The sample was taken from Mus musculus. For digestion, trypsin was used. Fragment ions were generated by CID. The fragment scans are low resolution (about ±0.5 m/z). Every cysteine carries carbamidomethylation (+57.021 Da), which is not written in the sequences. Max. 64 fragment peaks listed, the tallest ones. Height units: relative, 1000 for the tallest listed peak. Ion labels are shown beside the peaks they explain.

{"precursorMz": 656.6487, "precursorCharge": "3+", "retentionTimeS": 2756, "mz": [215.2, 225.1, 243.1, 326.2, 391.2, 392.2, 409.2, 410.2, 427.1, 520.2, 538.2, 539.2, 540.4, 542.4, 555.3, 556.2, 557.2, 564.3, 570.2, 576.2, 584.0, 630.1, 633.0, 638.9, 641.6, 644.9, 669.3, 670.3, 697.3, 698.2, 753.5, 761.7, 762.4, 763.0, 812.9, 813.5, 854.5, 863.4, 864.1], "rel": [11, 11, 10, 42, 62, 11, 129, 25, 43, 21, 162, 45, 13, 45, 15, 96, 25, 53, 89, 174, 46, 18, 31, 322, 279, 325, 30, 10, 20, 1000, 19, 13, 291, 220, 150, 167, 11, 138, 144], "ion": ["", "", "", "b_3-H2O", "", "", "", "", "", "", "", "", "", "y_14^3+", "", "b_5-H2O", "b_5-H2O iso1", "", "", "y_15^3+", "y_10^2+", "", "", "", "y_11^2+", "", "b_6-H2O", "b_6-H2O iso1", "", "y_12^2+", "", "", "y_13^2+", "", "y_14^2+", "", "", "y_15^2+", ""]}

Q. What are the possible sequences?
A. ELTTEIDSNIEQMSSHK[Label:13C(6)]
Match probability: 0.99